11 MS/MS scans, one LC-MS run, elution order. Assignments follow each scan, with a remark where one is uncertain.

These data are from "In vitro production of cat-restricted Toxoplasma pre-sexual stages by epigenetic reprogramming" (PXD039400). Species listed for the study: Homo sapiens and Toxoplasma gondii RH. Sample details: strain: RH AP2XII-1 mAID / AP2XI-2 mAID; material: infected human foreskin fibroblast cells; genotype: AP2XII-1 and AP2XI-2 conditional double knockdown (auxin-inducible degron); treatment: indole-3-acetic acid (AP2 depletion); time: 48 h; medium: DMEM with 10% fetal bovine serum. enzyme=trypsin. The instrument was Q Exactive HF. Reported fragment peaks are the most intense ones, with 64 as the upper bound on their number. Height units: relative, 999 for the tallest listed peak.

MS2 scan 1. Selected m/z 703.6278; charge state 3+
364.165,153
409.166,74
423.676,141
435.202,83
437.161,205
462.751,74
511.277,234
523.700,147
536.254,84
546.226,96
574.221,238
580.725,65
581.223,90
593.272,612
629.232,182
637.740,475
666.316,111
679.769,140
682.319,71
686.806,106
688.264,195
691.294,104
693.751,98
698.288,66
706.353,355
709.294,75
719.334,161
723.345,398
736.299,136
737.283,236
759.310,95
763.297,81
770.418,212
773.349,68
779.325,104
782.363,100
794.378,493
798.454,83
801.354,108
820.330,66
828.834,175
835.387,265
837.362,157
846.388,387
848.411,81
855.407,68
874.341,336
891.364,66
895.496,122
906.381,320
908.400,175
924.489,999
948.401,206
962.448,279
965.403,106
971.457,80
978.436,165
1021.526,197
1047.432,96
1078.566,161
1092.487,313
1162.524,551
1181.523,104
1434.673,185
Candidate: C(+39.99)GVHHYHGDNNELGTAC(+57.02)GK (prob. 0.70) or something else (prob. 0.30)
Fragment matches: 364.165 (y3), 409.166 (a4), 435.202 (y4), 437.161 (b4), 523.700 (b9 2+), 536.254 (y5), 546.226 (a5), 574.221 (b5), 580.725 (b10 2+), 581.223 (b10 2+ M+1), 593.272 (y6), 629.232 (b11-NH3 2+), 637.740 (b11 2+), 686.806 (y13 2+), 693.751 (b12-NH3 2+), 706.353 (y7), 737.283 (b6), 828.834 (b15-H2O 2+), 835.387 (y8), 874.341 (b7)

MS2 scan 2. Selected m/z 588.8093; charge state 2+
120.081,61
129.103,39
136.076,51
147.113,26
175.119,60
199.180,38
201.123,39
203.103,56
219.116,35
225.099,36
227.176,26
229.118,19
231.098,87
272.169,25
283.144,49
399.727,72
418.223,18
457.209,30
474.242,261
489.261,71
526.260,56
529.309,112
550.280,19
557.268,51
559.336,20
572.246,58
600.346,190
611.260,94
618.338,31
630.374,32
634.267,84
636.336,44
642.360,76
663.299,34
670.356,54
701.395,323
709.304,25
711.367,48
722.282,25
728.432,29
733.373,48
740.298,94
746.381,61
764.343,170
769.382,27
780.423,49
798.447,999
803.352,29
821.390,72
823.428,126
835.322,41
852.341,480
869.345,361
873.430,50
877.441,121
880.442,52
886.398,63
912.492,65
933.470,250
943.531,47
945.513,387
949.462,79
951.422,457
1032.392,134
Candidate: TEFPTASAVPR via the M+1 peak (prob. 0.99)
Intensity explained: 35%
Backbone bonds with an ion: 7 of 10
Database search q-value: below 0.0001
Fragment matches: 120.081 (immonium F), 175.119 (y1), 203.103 (a2), 231.098 (b2), 272.169 (y2), 399.727 (y8 2+), 457.209 (b4-H2O), 529.309 (y5), 600.346 (y6), 701.395 (y7), 798.447 (y8), 945.513 (y9)

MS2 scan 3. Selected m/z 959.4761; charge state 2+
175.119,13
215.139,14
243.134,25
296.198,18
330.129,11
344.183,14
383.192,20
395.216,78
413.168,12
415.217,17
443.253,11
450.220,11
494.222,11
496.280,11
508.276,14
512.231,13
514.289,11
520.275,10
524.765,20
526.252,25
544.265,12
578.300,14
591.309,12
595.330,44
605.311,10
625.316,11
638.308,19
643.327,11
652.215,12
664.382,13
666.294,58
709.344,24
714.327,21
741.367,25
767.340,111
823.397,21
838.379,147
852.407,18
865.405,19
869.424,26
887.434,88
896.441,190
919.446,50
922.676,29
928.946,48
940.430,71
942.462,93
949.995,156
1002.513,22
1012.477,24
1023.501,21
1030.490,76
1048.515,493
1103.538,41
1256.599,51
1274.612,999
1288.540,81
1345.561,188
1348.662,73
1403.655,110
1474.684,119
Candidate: VTIEAEPEPLATTDDSTK via the M+1 peak (prob. 0.90)
Intensity explained: 58%
Backbone bonds with an ion: 8 of 17
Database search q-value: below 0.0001
Fragment matches: 215.139 (int TI), 243.134 (int IE), 296.198 (b3-H2O), 330.129 (int EAE), 344.183 (int TIE), 415.217 (int TIEA), 443.253 (b4), 450.220 (y4), 496.280 (b5-H2O), 508.276 (int PEPLA), 514.289 (b5), 524.765 (y10 2+), 625.316 (b6-H2O), 643.327 (b6), 666.294 (y6), 767.340 (y7), 838.379 (y8), 869.424 (b8), 1048.515 (y10), 1256.599 (y12-H2O), 1274.612 (y12), 1403.655 (y13), 1474.684 (y14)

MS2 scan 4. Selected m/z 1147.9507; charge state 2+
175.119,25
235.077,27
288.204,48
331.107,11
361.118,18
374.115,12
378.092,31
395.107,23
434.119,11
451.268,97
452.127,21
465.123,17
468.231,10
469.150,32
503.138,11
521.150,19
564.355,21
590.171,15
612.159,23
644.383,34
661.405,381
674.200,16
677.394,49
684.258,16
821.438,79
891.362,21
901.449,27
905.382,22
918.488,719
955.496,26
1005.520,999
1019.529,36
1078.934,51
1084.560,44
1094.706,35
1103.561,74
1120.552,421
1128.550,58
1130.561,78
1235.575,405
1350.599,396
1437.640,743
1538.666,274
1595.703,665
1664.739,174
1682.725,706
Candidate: SM(+15.99)C(+57.02)GC(+57.02)SGTSDDDSPC(+57.02)PLYLR via the M+1 peak (prob. 0.99)
Intensity explained: 87%
Backbone bonds with an ion: 17 of 19
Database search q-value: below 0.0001
Fragment matches: 175.119 (y1), 235.077 (b2), 288.204 (y2), 331.107 (b3-CH4SO), 378.092 (int C(+57.02)GC(+57.02)), 395.107 (b3), 434.119 (b4-H2O), 451.268 (y3), 452.127 (b4), 465.123 (int C(+57.02)GC(+57.02)S), 468.231 (int PC(+57.02)PL), 564.355 (y4), 612.159 (b5), 644.383 (y5-NH3), 661.405 (y5), 821.438 (y6), 918.488 (y7), 1005.520 (y8), 1120.552 (y9), 1235.575 (y10), 1350.599 (y11), 1437.640 (y12), 1595.703 (y14), 1664.739 (y15-H2O), 1682.725 (y15)

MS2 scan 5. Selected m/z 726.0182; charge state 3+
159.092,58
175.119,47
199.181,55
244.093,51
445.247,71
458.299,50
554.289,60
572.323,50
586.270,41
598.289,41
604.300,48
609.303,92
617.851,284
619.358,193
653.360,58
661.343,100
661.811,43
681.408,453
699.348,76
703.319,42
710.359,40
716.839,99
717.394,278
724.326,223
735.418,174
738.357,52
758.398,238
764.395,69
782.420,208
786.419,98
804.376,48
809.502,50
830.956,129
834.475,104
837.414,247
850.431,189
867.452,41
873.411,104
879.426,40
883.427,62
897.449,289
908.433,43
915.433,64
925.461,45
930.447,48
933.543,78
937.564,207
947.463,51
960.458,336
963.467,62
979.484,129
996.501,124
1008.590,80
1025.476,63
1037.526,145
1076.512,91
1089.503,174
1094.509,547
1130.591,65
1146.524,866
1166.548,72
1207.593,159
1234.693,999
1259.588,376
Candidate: AAWQAASTQLGESDGEFHLR via the M+2 peak (prob. 0.90)
Intensity explained: 24%
Backbone bonds with an ion: 8 of 19
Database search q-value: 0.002
Fragment matches: 159.092 (immonium W), 175.119 (y1), 572.323 (y4), 758.398 (y6), 873.411 (y7), 915.433 (b9), 960.458 (y8), 1089.503 (y9), 1146.524 (y10), 1259.588 (y11)

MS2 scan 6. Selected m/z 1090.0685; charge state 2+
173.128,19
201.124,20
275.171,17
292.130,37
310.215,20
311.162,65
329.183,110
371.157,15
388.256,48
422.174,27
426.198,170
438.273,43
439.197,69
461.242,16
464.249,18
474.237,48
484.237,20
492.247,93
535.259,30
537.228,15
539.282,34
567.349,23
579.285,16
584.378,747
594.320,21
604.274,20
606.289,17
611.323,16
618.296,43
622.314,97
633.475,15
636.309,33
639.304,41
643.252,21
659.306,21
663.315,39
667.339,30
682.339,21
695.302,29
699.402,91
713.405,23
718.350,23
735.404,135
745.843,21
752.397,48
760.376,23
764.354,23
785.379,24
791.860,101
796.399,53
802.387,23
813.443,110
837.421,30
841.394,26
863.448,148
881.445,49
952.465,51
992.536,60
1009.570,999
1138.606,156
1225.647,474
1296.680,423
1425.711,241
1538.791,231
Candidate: TVQYFLEASEPVNDPVLQK via the M+2 peak (prob. 0.99)
Intensity explained: 78%
Backbone bonds with an ion: 14 of 18
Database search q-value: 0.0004
Fragment matches: 173.128 (a2), 201.124 (b2), 275.171 (y2), 292.130 (int QY), 310.215 (int PVL), 329.183 (b3), 388.256 (y3), 426.198 (int PVND), 438.273 (int PVLQ), 439.197 (int QYF), 461.242 (int FLEA), 464.249 (a4), 474.237 (b4-H2O), 492.247 (b4), 567.349 (y5-NH3), 584.378 (y5), 611.323 (a5), 639.304 (b5), 699.402 (y6), 752.397 (b6), 813.443 (y7), 881.445 (b7), 952.465 (b8), 992.536 (y9-NH3), 1009.570 (y9), 1138.606 (y10), 1225.647 (y11), 1296.680 (y12), 1425.711 (y13), 1538.791 (y14)

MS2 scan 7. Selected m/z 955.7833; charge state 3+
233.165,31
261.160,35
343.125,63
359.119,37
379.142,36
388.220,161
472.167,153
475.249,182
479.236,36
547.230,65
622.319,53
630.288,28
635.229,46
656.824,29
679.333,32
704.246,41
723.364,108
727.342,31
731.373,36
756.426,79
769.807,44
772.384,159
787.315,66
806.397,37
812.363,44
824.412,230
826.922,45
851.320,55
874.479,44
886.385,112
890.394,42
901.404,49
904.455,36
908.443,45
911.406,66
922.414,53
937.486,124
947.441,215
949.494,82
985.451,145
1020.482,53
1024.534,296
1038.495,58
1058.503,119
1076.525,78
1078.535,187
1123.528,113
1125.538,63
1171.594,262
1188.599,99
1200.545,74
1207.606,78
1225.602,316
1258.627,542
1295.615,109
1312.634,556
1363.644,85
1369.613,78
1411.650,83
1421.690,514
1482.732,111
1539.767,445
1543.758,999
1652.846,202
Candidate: AC(+57.02)FLGAEGEDSALPEELKSEALGEDAR via the M+1 peak (prob. 0.60) or something else (prob. 0.40)
Fragment matches: 379.142 (b3), 731.373 (y7), 772.384 (y14 2+), 947.441 (y9), 1058.503 (y20 2+), 1171.594 (y11-NH3), 1543.758 (y14)

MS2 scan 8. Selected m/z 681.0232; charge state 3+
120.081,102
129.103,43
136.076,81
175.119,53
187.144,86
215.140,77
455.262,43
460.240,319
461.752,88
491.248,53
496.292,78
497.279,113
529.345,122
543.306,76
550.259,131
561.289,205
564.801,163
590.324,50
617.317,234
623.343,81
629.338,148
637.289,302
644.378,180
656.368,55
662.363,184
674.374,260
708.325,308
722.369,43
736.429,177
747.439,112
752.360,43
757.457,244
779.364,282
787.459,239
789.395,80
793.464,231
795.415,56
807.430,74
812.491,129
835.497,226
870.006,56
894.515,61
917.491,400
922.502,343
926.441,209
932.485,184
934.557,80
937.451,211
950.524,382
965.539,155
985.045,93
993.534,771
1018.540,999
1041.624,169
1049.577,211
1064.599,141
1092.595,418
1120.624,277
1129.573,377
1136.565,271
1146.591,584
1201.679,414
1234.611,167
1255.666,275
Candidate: YVSSLGSLPPLFAASSSGGSR via the M+1 peak (prob. 0.90)
Intensity explained: 16%
Backbone bonds with an ion: 8 of 20
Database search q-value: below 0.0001
Fragment matches: 120.081 (immonium F), 136.076 (immonium Y), 175.119 (y1), 550.259 (y6), 617.317 (y13 2+), 637.289 (y7), 708.325 (y8), 779.364 (y9), 807.430 (b8), 926.441 (y10), 1136.565 (y12)

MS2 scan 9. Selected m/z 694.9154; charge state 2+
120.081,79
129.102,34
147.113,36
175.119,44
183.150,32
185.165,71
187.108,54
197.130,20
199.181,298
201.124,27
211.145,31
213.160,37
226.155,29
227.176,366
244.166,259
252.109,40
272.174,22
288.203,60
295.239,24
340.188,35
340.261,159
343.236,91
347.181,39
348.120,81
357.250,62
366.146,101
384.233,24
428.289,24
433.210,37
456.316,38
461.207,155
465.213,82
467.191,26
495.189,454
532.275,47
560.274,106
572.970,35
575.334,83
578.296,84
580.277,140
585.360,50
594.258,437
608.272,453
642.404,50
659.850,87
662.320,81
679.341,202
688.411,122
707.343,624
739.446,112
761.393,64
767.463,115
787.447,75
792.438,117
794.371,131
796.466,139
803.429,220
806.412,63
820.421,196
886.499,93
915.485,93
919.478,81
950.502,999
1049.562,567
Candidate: LLLVFW(+31.99)EIVPK (prob. 0.90)
Intensity explained: 58%
Backbone bonds with an ion: 9 of 10
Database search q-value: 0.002
Fragment matches: 120.081 (immonium F), 129.102 (y1-H2O), 147.113 (y1), 199.181 (a2), 226.155 (y2-H2O), 227.176 (b2), 244.166 (y2), 340.261 (b3), 343.236 (y3), 456.316 (y4), 461.207 (int W(+31.99)EI), 465.213 (int VFW(+31.99)), 495.189 (int FW(+31.99)E), 560.274 (int W(+31.99)EIV), 578.296 (int LVFW(+31.99)), 585.360 (y5), 594.258 (int VFW(+31.99)E), 608.272 (int FW(+31.99)EI), 803.429 (y6), 950.502 (y7), 1049.562 (y8)

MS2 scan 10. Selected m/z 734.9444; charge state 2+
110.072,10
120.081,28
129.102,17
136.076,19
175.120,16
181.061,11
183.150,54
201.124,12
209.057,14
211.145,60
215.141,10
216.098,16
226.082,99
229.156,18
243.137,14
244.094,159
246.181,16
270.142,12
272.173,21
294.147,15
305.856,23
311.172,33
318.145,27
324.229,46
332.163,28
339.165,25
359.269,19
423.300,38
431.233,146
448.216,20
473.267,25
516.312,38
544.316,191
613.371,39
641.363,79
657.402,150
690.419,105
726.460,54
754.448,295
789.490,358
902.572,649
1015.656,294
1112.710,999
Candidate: ENLPLIVW(+31.99)LLVK (prob. 0.90)
Intensity explained: 87%
Backbone bonds with an ion: 8 of 11
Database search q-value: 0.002
Fragment matches: 129.102 (y1-H2O), 183.150 (int LP-CO), 211.145 (int LP), 216.098 (a2), 226.082 (b2-H2O), 229.156 (y2-NH3), 244.094 (b2), 246.181 (y2), 318.145 (int VW(+31.99)), 324.229 (int LPL), 332.163 (int W(+31.99)L), 339.165 (b3-H2O), 359.269 (y3), 423.300 (int PLIV), 431.233 (int IVW(+31.99)), 544.316 (int LIVW(+31.99)), 641.363 (int PLIVW(+31.99)), 690.419 (y5), 754.448 (int PLIVW(+31.99)L), 789.490 (y6), 902.572 (y7), 1015.656 (y8), 1112.710 (y9)

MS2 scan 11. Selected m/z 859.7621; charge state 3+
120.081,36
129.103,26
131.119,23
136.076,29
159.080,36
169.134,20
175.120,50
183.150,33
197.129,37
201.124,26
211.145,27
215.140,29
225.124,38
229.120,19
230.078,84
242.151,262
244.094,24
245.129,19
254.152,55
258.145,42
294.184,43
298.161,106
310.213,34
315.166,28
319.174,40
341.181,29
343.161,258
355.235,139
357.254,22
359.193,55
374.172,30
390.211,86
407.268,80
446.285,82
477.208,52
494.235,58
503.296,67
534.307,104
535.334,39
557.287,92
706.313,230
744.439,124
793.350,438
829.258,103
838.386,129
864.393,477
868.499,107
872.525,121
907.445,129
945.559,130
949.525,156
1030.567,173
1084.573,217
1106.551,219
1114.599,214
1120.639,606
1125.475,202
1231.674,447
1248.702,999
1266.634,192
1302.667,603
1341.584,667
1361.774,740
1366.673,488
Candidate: NDILPPVIQFVSENFASPDW(+31.99)TR (prob. 0.40) or something else (prob. 0.60)
Fragment matches: 120.081 (immonium F), 175.120 (y1), 230.078 (b2), 294.184 (int PPV), 310.213 (int PVI), 315.166 (a3), 343.161 (b3), 407.268 (int LPPV), 477.208 (y3-NH3), 494.235 (y3), 706.313 (y5), 793.350 (y6), 864.393 (y7), 1125.475 (y9), 1341.584 (y11)